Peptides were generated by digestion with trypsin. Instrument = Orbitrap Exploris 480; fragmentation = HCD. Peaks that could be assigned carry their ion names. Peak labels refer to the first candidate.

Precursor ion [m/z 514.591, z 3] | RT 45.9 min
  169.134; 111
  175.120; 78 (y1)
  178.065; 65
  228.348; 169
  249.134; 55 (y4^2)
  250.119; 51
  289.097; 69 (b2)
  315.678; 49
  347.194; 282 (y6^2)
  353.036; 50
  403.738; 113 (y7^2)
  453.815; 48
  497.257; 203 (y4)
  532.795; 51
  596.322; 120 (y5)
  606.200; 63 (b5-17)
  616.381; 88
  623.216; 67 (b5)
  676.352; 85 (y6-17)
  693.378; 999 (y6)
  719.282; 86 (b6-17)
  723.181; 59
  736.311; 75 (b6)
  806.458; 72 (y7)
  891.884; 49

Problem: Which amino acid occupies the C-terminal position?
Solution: R, arginine.

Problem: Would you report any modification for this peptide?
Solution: Yes, specifically carbamidomethylation on C1.

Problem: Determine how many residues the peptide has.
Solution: Number of residues: 13.

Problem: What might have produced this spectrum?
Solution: C[Carbamidomethyl]QNYGILPVNHAR
Assignment confidence: almost certain, 99%